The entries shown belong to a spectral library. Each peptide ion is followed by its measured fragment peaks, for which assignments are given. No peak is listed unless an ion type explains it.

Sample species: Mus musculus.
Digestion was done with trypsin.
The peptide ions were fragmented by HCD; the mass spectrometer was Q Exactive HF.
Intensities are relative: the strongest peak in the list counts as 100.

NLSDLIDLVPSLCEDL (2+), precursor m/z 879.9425
132.102	11	y1+
167.081	15	int(PS-H2O)
185.092	17	int(PS)
200.139	10	a2+
201.124	17	int(LS)
213.159	9	int(LV)
217.101	8	int(LC)
228.134	19	b2+
229.117	10	y2-H2O+
247.128	20	y2+
280.165	16	int(PSL-H2O)
298.177	9	int(PSL)
316.149	10	int(LSD)
342.204	10	int(DLI)
401.185	19	int(PSLC)
430.193	14	b4+
461.166	13	y4-H2O+
530.225	27	int(PSLCE)
543.277	15	b5+
592.267	9	y5+
645.249	44	int(PSLCED)
656.357	8	b6+
758.336	8	y7-H2O+
771.383	14	b7+
776.349	100	y7+
875.414	17	y8+
884.471	8	b8+
Match probability: 0.99

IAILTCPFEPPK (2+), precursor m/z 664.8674
102.055	14	E immonium
120.081	26	F immonium
129.102	19	y1-H2O+
130.086	9	y1-NH3+
147.113	16	y1+
157.133	19	a2+
185.128	60	b2+
199.181	17	int(IL-CO)
215.139	9	int(LT)
227.176	10	int(IL)
244.166	13	y2+
298.212	28	b3+
341.218	100	y3+
714.380	19	y6+
918.437	38	y8+
1031.518	22	y9+
1144.607	8	y10+
Match probability: 0.99